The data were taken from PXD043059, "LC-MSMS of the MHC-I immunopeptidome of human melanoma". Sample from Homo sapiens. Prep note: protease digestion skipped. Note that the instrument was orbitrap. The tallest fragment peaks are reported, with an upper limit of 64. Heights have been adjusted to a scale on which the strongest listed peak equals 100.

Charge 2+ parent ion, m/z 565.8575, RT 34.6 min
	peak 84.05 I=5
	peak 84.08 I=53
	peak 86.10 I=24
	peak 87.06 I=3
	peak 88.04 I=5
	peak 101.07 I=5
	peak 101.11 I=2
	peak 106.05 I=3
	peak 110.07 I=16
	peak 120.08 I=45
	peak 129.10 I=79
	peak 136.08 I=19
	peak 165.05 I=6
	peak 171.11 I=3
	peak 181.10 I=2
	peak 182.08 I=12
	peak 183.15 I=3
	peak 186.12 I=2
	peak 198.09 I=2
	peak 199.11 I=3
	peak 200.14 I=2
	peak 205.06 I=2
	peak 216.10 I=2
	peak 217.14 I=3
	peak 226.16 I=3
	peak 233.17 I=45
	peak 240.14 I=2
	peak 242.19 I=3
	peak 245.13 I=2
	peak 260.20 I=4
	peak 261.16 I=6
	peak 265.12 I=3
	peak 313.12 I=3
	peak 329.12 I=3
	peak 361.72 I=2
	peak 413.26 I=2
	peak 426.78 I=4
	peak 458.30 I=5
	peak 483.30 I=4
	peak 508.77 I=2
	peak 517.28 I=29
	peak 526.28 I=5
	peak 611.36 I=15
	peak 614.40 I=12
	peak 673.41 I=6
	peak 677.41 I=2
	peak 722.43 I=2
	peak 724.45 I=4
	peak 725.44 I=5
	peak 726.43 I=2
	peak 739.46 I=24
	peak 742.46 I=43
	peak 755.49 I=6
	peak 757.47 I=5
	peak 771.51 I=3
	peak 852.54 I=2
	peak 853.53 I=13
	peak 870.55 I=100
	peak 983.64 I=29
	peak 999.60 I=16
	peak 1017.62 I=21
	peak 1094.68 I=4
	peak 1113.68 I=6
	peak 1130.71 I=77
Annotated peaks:
y2 260.20
y4 458.30
y5 614.40
y6 742.46
y7 870.55
y8 983.64
b2 261.16
b5 673.41
b8 999.60
y2-18 242.19
y6-18 724.45
y6-17 725.44
y7-18 852.54
y7-17 853.53
y7-18^2+ 426.78
a2 233.17
prec 1130.71
PT-28 internal 171.11
PT-18 internal 181.10
PT internal 199.11
KQR internal 413.26
RPTK internal 483.30
imm(Q-17) 84.05
imm(K-17) 84.08
imm(L/I) 86.10
imm(Q) 101.07
imm(K) 101.11
imm(F) 120.08
Proposed sequence: FLKQRPTKL
ID confidence: 99%
Modified residues: none | Elemental formula: C53H91N15O12 | Theoretical neutral mass: 1129.6972 Da | Matched intensity: 63% | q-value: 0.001 | Protein match: 2'-5'-oligoadenylate synthase 1 (OAS1, P00973) | Taxon: Homo sapiens | Precursor neutral mass: 1129.700 Da